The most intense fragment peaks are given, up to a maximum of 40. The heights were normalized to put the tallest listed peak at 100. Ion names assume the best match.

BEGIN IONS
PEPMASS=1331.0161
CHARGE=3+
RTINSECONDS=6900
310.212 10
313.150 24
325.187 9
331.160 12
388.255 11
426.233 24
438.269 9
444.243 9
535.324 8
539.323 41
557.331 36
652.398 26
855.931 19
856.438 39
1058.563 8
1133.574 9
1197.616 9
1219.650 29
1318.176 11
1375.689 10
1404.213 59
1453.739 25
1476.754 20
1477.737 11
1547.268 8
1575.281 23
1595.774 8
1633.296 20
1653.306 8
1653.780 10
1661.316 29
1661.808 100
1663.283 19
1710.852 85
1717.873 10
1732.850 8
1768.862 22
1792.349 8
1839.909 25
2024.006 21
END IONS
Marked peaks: b3-H2O at 310.212 | TQT-H2O internal at 313.150 | TQT internal at 331.160 | y4 at 388.255 | b4-H2O at 438.269 | ITQT internal at 444.243 | y5 at 535.324 | b5-H2O at 539.323 | b5 at 557.331 | b6-H2O at 652.398 | y16++ at 855.931 | y16++ 13C at 856.438 | y11 at 1219.650 | y24++ at 1318.176 | y25++ at 1375.689 | y26++ at 1404.213 | y27++ at 1453.739 | y14 at 1476.754 | y29++ at 1575.281 | y15-H2O at 1595.774 | y31++ at 1661.316 | y31++ 13C at 1661.808 | y16 at 1710.852 | y32++ at 1717.873 | y17 at 1839.909 | y19 at 2024.006
Ranked matches:
1) LITQTIGDGWVGDLEQLQALEPHAADAGWLEQFAAVK, probability 90%
Mods: none
Molecular formula: C181H276N46O56
Theoretical neutral mass: 3990.0163 Da
Mass error: +2.5 ppm
Intensity explained: 80%
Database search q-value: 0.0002
Protein match: Alpha-1,4 glucan phosphorylase (Pden_4429, A1BAE9)
Protein positions: 466-502
Measured neutral mass: 3990.026 Da

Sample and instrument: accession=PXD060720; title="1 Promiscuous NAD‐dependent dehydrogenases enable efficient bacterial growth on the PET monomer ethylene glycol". Taxon: Paracoccus denitrificans SD1. Sample details: material: cells. For digestion, trypsin was used. Acquired on Orbitrap Exploris 480 with HCD.